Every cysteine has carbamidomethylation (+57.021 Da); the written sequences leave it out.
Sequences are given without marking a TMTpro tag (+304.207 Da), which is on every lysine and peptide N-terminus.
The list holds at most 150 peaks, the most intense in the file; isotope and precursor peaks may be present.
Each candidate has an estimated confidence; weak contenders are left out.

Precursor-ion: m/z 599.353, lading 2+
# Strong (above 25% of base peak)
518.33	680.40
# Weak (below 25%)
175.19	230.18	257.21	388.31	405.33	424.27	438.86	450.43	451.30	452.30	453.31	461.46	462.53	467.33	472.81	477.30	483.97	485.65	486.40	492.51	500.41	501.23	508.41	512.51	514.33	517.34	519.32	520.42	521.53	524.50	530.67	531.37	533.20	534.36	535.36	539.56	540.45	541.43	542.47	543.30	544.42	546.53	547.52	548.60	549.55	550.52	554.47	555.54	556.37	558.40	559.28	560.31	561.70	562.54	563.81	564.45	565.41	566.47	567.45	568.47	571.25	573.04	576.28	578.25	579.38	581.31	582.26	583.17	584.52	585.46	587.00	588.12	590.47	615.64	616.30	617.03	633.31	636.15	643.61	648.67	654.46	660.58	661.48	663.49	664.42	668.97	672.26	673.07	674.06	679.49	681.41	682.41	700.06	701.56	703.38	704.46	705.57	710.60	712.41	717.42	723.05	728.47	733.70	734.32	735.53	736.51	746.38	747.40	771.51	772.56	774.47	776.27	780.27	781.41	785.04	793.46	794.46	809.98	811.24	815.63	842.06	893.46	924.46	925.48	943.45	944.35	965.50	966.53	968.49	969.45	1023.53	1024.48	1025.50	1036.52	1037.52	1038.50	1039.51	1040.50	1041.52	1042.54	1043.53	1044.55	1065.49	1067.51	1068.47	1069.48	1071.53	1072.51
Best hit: FIDLMVR (prob. 99%)
Protein match: Synaptic vesicle membrane protein VAT-1 homolog-like (VAT1L, Q9HCJ6)
Precursor neutral mass: 1196.691 Da
Termini: one end was not made by the enzyme
Annotated peaks: y2-NH3 at 257.21, b1 at 452.30, b1 M+1 at 453.31, y4 at 518.33, y4 M+1 at 519.32, b2 at 565.41, precursor-H2O^2+ at 590.47, y5-NH3 at 616.30, y5 at 633.31, b3 at 680.40, b3 M+1 at 681.41, y6 at 746.38, y6 M+1 at 747.40, b4 at 793.46, b4 M+1 at 794.46, b5 at 924.46, b5 M+1 at 925.48, b6 at 1023.53, b6 M+1 at 1024.48

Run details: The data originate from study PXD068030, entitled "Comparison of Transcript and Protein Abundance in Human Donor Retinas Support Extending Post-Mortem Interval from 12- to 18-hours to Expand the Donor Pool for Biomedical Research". The sample was prepared from Homo sapiens. The sample: material: retina (macular punch inferior to fovea); mixed in multiplex: post-mortem interval 12 h and 18 h, 7 donors; fraction: high pH fraction 31% acetonitrile. The enzyme used for digestion was trypsin. Instrument: Orbitrap Eclipse; fragmentation: CID. Fragment m/z values are accurate only to about 0.5.